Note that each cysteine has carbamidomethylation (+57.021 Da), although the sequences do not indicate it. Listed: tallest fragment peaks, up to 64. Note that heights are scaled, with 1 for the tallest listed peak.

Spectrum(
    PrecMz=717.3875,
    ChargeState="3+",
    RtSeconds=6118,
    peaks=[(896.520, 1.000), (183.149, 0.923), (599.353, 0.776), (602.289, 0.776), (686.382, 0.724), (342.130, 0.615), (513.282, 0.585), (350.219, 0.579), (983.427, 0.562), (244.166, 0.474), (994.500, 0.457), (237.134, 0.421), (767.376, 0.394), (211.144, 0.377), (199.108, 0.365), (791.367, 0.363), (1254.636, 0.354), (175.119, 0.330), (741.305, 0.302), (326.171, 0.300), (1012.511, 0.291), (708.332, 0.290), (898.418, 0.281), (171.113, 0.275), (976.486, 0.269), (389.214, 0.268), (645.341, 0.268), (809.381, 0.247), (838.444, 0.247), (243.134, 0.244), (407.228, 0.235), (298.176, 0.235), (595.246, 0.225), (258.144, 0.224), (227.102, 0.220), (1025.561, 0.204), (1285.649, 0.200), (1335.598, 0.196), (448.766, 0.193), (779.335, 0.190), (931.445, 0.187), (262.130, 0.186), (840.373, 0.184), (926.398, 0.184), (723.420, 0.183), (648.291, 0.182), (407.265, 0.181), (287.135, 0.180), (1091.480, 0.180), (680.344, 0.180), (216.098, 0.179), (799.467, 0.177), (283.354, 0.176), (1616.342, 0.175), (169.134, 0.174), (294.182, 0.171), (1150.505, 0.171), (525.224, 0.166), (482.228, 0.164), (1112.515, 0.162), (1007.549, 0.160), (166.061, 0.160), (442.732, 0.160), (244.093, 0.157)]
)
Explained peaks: 896.520 -> y8, 599.353 -> y5, 686.382 -> y6, 513.282 -> b4, 350.219 -> b3, 994.500 -> b9-18, 237.134 -> b2, 1254.636 -> b11, 326.171 -> internal PLD, 1012.511 -> b9, 389.214 -> y3, 838.444 -> b7, 298.176 -> internal PIS, 258.144 -> y2-17, 1025.561 -> y9, 448.766 -> y8^2, 723.420 -> b6, 799.467 -> y7, 1007.549 -> y9-18
Top hit: VHIYPLDSSIEPISPLNQK (very high)
Theoretical neutral mass: 2149.1419 Da; Mass error: -0.6 ppm; Matched intensity: 38%; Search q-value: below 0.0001; Protein: Protein phosphatase 1 regulatory subunit 21 (ppp1r21, A0A8C4EMT4); Residues: 282-300; Protein's organism: Dicentrarchus labrax; Precursor neutral mass: 2149.141 Da

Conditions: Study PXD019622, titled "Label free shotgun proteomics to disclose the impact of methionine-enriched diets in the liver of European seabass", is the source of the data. The sample was taken from Dicentrarchus labrax. Digestion enzyme: trypsin. The data come from Q Exactive.